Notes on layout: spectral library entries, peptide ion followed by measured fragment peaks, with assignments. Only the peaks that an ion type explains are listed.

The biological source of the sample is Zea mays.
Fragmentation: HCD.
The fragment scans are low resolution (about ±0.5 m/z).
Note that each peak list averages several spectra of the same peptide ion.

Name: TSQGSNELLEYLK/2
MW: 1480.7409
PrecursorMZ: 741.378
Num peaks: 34
136.03 16 imm Y
147.16 39 y1
161.10 23 a2
171.08 10 b2-18
189.12 15 b2
242.20 6 y2-18
243.19 8 y2-17
260.25 28 y2
299.20 11 b3-18
356.26 9 b4-18
406.23 11 y3-17
423.34 46 y3
424.29 6 y3+i
534.34 14 y4-18
552.36 45 y4
553.39 9 y4+i
638.57 56 y11-18^2
665.51 48 y5
666.60 12 y5+i
778.59 37 y6
779.56 10 y6+i
889.53 10 y7-18
907.61 24 y7
908.55 9 y7+i
1021.66 23 y8
1022.67 8 y8+i
1108.69 30 y9
1109.65 12 y9+i
1147.74 9 y10-18
1165.70 100 y10
1166.70 39 y10+i
1276.71 19 y11-17
1277.71 7 y11-17+i
1293.81 9 y11
Assignment confidence: near certain

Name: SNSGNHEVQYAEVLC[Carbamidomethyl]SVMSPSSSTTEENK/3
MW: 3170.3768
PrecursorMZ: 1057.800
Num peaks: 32
129.22 32 y1-18
147.20 22 y1
329.23 15 b4-17
372.20 14 y3-18
540.28 15 y10^2
594.44 27 b11^2
620.42 21 y5
659.03 100 b12^2
708.49 55 b13^2
726.43 24 b7
765.27 22 b14^2
808.49 15 y7
825.31 26 b8
826.33 14 b8+i
895.61 18 y8
919.62 29 y17-18^2
953.54 24 b9
954.61 15 b9+i
982.75 32 y9
1079.52 83 y10
1080.56 36 y10+i
1116.60 21 b10
1166.56 73 y11
1167.71 38 y11+i
1187.67 16 b11
1288.28 14 y23^2
1297.62 51 y12
1298.59 36 y12+i
1316.60 23 b12
1317.70 16 b12+i
1415.70 33 b13
1416.64 15 b13+i
Assignment confidence: near certain

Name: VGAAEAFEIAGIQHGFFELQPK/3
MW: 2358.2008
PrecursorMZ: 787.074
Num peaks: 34
147.19 17 y1
157.16 59 b2
200.18 19 a3
226.24 21 y2-18
228.21 54 b3
244.23 100 y2
271.24 22 a4
299.25 16 b4
354.32 16 y3-18
355.28 23 y3-17
372.28 12 y3
400.30 19 a5
485.42 13 y4
701.21 25 y12^2
736.72 37 y13^2
761.55 13 y6
793.22 29 y14^2
857.77 28 y15^2
931.29 46 y16^2
947.58 16 y8-18
965.62 35 y8
966.73 52 y17^2
1066.87 11 y19^2
1102.68 39 y9
1103.67 20 y9+i
1130.89 14 y21^2
1213.68 20 y10-17
1214.76 13 y10-17+i
1230.73 24 y10
1231.67 13 y10+i
1400.82 25 y12
1401.86 16 y12+i
1471.88 29 y13
1472.91 16 y13+i
Assignment confidence: near certain

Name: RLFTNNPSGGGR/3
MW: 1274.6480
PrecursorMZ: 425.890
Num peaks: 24
175.13 22 y1
215.18 12 y2-17
242.27 12 a2
253.18 16 b2-17
270.20 19 b2
272.15 8 y3-17
289.18 18 y3
329.24 9 y4-17
346.23 62 y4
389.35 12 a3
415.26 11 y5-18
417.31 39 b3
433.29 100 y5
434.39 16 y5+i
500.37 18 b4-18
518.38 25 b4
530.32 90 y6
531.28 13 y6+i
604.45 17 a5
615.37 14 b5-17
632.43 82 b5
633.40 24 b5+i
746.48 40 b6
747.49 14 b6+i
Assignment confidence: near certain